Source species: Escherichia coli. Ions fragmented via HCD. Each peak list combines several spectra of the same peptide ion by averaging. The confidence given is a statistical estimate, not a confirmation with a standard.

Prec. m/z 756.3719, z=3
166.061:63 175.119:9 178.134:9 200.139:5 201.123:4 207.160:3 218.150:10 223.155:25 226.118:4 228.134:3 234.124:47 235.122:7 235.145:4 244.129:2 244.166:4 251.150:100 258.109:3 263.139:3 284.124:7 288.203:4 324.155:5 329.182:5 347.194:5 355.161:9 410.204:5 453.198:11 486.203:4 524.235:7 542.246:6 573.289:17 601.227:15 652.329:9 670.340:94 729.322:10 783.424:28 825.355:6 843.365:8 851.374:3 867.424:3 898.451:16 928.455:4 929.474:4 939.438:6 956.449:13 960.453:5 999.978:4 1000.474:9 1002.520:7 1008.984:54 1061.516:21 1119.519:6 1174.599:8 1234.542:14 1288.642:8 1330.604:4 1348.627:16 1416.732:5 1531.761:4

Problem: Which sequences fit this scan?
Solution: IHPGEAMDKNLYDLPPEEAK
Estimated confidence: 99%
Close rivals: -

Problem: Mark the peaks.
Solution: 200.139 = y2-H2O, 201.123 = y2-NH3, 218.150 = y2, 223.155 = a2, 228.134 = int. NL, 235.122 = int. HP, 244.129 = int. DK, 251.150 = b2, 258.109 = int. GEA, 284.124 = int. PGE, 324.155 = int. PPE, 329.182 = y3-H2O, 347.194 = y3, 355.161 = int. PGEA, 453.198 = int. PPEE, 486.203 = int. PGEAM, 524.235 = int. PPEEA, 573.289 = y5, 601.227 = int. PGEAMD, 652.329 = y6-H2O, 670.340 = y6, 783.424 = y7, 851.374 = b8, 867.424 = y15²⁺, 898.451 = y8, 960.453 = y17²⁺, 999.978 = y18-H2O²⁺, 1000.474 = y18-NH3²⁺, 1008.984 = y18²⁺, 1061.516 = y9, 1174.599 = y10, 1288.642 = y11, 1416.732 = y12, 1531.761 = y13

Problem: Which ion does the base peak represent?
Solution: That peak, m/z 251.150, is b2: the first 2 residues (IH), charge 1+.

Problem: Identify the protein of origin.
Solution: Glutamine synthetase (glnA, P0A9C5), residues 387 to 406.

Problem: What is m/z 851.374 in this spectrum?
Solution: What appears at m/z 851.374 is b8, namely the first 8 residues (IHPGEAMD), charge 1+.